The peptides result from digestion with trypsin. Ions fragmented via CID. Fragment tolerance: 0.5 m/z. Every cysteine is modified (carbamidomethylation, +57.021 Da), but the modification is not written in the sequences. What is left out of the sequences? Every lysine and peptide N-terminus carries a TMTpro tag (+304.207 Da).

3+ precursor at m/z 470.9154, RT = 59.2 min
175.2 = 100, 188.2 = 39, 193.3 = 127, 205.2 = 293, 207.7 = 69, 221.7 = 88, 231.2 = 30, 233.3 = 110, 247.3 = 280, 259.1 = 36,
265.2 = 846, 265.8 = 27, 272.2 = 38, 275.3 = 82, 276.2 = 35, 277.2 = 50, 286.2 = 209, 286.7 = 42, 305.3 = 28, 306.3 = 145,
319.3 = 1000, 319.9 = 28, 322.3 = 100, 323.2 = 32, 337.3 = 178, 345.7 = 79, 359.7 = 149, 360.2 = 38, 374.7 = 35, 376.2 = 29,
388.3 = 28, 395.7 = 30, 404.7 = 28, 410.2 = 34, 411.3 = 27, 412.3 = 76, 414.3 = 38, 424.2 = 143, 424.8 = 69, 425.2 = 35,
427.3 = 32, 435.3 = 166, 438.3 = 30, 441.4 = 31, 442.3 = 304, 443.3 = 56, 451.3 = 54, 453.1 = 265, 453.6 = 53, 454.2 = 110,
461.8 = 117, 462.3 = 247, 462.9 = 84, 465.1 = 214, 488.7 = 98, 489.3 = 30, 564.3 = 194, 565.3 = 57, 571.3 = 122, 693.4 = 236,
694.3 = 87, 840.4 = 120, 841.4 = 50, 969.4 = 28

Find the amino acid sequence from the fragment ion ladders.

Precursor m/z = 470.9154, charge = 3+, neutral mass = 1409.724 Da.

y ions, from the C-terminus, starting at water plus a proton (19.018):
y1 175.2: +156.2 = R
y2 322.3: +147.1 = F
y3 435.3: +113.0 = L/I
y4 564.3: +129.0 = E
y5 693.4: +129.1 = E
y6 840.4: +147.0 = F
y7 969.4: +129.0 = E
Taking the last y ion from MH+ leaves 441.3 = H with the terminal +304.21

The b series is read from the N-terminus and starts from a proton (1.007):
b1 442.3: +441.3 = H with the terminal +304.21
b2 571.3: +129.0 = E

Peptide match HEFEELFR; calc. mass 1409.726 Da. The ladders do not distinguish L from I.

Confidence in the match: very high, 99%
Fragment ions:
175.2 y1
221.7 b1^2+
286.2 b2^2+
322.3 y2
359.7 b3^2+
414.3 a1
424.2 b4^2+
435.3 y3
442.3 b1
443.3 b1 M+1
465.1 p-H2O^3+
488.7 b5^2+
564.3 y4
565.3 y4 M+1
571.3 b2
693.4 y5
694.3 y5 M+1
840.4 y6
841.4 y6 M+1
969.4 y7